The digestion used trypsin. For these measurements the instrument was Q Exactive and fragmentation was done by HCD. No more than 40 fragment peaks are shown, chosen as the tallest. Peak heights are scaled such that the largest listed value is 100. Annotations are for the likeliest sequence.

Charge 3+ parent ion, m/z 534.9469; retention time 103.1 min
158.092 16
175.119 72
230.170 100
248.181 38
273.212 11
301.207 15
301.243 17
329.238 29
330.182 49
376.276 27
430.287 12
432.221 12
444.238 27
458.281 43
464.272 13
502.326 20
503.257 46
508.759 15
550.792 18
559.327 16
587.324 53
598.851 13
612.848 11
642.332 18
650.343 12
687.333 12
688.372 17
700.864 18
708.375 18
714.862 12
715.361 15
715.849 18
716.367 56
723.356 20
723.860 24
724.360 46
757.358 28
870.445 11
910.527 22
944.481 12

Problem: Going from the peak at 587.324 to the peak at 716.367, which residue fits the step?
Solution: The spacing comes out at 129.043. That corresponds to glutamate (E), residue mass 129.043.

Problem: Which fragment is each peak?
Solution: y1 = 175.12, y3 = 432.22, y4 = 503.26, y5++ = 330.18, y7++ = 444.24, y8++ = 508.76, b1 = 329.24, b2 = 458.28, b3 = 587.32, b4 = 716.37, b6 = 944.48, b7++ = 550.79, b9++ = 650.34, b10++ = 714.86, y1-NH3 = 158.09, y5-NH3 = 642.33, y6-NH3 = 757.36, y7-NH3 = 870.45, a1 = 301.24, a2 = 430.29, a3 = 559.33, a4 = 688.37, tag ion = 230.17, b10++ 13C = 715.36

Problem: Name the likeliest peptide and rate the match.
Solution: [+229.1629]-VEEELDRAQER
Est. probability: 0.99
Lower-ranked matches: none

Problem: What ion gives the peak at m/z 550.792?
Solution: The signal at m/z 550.792 corresponds to b7++, namely the first 7 residues (VEEELDR), charge 2+.

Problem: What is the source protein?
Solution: Tropomyosin beta chain (TPM2, P07951), residues 95 to 105; number of other genes with the same peptide: 3.

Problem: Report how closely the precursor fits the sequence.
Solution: The calculated m/z is 534.9477, so the error is -1.5 ppm.

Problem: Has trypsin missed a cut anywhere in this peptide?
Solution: Count: 1. Location: after R7.